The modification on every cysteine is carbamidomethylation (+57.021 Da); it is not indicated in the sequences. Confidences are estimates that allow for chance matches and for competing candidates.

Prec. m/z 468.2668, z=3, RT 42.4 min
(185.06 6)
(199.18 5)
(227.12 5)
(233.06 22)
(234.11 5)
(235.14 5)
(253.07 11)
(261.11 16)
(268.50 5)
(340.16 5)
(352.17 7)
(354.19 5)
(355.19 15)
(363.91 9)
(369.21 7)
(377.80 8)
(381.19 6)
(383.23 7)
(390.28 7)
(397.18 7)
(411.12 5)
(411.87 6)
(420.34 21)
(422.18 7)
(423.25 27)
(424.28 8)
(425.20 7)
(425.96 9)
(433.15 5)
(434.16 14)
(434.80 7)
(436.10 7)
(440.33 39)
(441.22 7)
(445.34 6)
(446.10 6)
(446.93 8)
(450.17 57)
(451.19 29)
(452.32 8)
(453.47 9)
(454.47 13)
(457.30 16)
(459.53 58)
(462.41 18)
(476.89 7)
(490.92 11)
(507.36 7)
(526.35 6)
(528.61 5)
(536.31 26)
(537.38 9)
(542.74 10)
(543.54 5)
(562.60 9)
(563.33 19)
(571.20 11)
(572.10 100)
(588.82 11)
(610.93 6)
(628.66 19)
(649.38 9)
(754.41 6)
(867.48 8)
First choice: FLENHLLLAVPH
Assignment confidence: very strong
Theoretical neutral mass: 1401.7769 Da
Intensity explained: 47%
Bonds covered: 9 of 11
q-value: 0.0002
Precursor neutral mass: 1401.779 Da
Termini: one end was not made by the enzyme
Order not fixed by the main ion series: H5-L6, P11-H12
Fragment annotation: 572.10 is y(10)^2+ | 450.17 is y(8)^2+ | 423.25 is y(4) | 536.31 is y(5) | 233.06 is a(2) | 628.66 is y(11)^2+ | 462.41 is precursor-H2O^3+ | 261.11 is b(2) | 434.16 is b(7)^2+ | 490.92 is b(8)^2+ | 253.07 is y(2) | 649.38 is y(6) | 537.38 is y(5) isotope | 424.28 is y(4) isotope | 867.48 is b(7) | 377.80 is b(6)^2+ | 352.17 is y(3) | 507.36 is y(9)^2+ | 390.28 is b(3) | 754.41 is b(6) | 526.35 is b(9)^2+

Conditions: MS2 spectra: CID, acquired on Orbitrap Fusion ETD. Expect fragment mass errors of up to 0.5 m/z. The peptides are synthetic standards.